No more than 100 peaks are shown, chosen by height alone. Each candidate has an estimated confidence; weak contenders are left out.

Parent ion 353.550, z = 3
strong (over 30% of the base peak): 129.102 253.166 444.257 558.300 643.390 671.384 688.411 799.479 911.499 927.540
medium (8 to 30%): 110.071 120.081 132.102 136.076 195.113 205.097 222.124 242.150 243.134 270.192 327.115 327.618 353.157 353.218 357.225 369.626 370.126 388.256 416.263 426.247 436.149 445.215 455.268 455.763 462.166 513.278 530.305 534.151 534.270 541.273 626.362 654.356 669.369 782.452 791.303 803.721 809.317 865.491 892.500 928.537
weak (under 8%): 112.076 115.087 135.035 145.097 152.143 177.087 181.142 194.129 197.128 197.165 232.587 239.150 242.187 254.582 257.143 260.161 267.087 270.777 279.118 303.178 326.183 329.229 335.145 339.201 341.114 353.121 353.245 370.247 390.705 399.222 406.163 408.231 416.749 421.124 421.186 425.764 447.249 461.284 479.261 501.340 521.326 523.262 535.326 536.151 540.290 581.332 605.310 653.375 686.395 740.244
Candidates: {"IRSSNLKQL": "high"}
PTMs: none
Formula: C45H83N15O14
Calculated mass: 1057.6244 Da
Matched intensity: 48%
Order not fixed by the main ion series: I1-R2
Peak annotations: y1 = 132.102 | y2 = 260.161 | y3 = 388.256 | y4 = 501.340 | b2 = 270.192 | b3 = 357.225 | b4 = 444.257 | b5 = 558.300 | b6 = 671.384 | b7 = 799.479 | b8 = 927.540 | y2-H2O = 242.150 | y2-NH3 = 243.134 | y3-H2O = 370.247 | b2-NH3 = 253.166 | b4-H2O = 426.247 | b5-H2O = 540.290 | b5-NH3 = 541.273 | b6-H2O = 653.375 | b6-NH3 = 654.356 | b7-NH3 = 782.452 | b8-H2O^2 = 455.268 | b8-NH3^2 = 455.763 | a3 = 329.229 | a4 = 416.263 | a5 = 530.305 | a6 = 643.390 | int(RSSN) = 445.215 | b8 iso1 = 928.537

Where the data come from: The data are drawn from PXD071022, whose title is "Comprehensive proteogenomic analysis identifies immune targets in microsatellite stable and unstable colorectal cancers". The sample is from Homo sapiens. Conditions of this sample: material: primary tumor tissue (colon); clinical group: colorectal adenocarcinoma; extract: HLA class I peptides (W6/32 immunoprecipitation). Note that the peptides were measured with no protease digestion. The instrument used was Orbitrap Ascend.